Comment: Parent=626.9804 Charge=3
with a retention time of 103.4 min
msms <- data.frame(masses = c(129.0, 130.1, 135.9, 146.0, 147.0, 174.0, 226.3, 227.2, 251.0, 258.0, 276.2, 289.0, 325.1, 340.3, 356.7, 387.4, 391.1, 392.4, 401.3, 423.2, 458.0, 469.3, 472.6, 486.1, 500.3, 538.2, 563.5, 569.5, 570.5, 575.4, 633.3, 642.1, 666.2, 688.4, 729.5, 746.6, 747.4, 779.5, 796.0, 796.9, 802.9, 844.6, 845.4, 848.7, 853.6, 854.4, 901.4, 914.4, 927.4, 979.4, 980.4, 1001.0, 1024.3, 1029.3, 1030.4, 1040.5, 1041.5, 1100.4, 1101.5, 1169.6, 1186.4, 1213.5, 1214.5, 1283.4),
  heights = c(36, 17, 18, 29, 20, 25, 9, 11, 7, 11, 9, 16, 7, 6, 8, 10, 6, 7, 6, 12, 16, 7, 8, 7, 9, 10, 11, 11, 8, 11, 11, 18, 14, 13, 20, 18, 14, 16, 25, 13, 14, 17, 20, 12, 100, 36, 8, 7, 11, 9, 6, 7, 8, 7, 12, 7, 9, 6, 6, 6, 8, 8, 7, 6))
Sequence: [+42.0106]-MDVDRLQEALKDFEK - secure, 99%
PTMs: acetylation on the N-terminus
Molecular formula: C81H131N21O28S
Theoretical neutral mass: 1877.9193 Da
Explained intensity: 49%
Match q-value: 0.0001
Measured neutral mass: 1877.919 Da
Stretches of unproven order: D4-Q7
Fragment annotation:
129.0: y1-H2O
146.0: a1
147.0: y1
174.0: b1
258.0: y2-H2O
276.2: y2
289.0: b2
423.2: y3
538.2: y4
569.5: y14 3+
666.2: y5
746.6: y12 2+
779.5: y6
796.0: y13 2+
802.9: b13 2+
844.6: y14-H2O 2+
853.6: y14 2+
979.4: y8
980.4: y8 isotope
1029.3: b8
1100.4: b9
1213.5: b10
1214.5: b10 isotope

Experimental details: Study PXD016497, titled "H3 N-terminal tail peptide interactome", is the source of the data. Species of origin: Xenopus laevis. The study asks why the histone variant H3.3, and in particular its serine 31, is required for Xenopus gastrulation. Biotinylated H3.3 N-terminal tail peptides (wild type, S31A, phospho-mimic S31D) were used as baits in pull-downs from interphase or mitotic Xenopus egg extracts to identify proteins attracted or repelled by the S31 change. Experimental condition: material: egg extract; extract: biotinylated H3.3 N-terminal tail peptide pull-down, streptavidin beads. The proteins underwent trypsin digestion. Precursors were fragmented using HCD; instrument: Orbitrap Fusion. Low-resolution MS/MS; allow 0.5 m/z on fragment masses.